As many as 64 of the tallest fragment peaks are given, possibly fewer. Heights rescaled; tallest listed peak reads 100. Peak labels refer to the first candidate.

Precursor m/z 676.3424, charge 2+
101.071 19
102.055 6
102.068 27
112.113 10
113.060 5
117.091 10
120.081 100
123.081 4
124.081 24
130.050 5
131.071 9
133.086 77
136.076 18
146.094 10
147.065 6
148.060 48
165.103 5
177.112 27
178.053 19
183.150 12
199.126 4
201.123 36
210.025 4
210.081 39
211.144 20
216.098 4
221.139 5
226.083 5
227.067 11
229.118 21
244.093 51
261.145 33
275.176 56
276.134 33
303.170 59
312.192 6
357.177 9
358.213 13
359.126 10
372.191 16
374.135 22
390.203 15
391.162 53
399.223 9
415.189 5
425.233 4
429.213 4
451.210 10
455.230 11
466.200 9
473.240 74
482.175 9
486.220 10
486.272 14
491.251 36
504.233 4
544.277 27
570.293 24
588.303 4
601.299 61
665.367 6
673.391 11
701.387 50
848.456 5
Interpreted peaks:
148.060 y1
261.145 y2
504.233 y4
303.170 b2
390.203 b3
491.251 b4
588.303 b5
701.387 b6
848.456 b7
130.050 y1-18
486.220 y4-18
372.191 b3-18
473.240 b4-18
570.293 b5-18
275.176 a2
673.391 a6
183.150 int. PL-28
201.123 int. LS
211.144 int. PL
216.098 int. QD-28
229.118 int. DL
244.093 int. QD
276.134 int. FQ
312.192 int. TPL
357.177 int. QDL
358.213 int. PLF
391.162 int. FQD
399.223 int. LSTP
486.272 int. PLFQ
601.299 int. PLFQD
101.071 imm(Q)
102.055 imm(E)
120.081 imm(F)
136.076 imm(Y)
Candidates, best first:
- (+26.02)-YLSTPLFQDLE, probability 90%
PTMs: an acetaldehyde adduct on the N-terminus
Precursor error: -0.4 ppm
Intensity explained: 69%
Bond coverage: 8 of 10
Source protein: Cysteine synthase (cysK, P73410)
Residues: 302-312
Precursor neutral mass: 1350.670 Da
Order not shown by the fragments: Y1-L2, Q8-D9

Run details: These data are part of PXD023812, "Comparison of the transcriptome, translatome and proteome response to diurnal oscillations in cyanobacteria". Sampled organism(s): Synechocystis sp. PCC 6803 substr. GT-I. Proteolytic enzyme: trypsin. For these measurements the instrument was Q Exactive HF and fragmentation was done by HCD.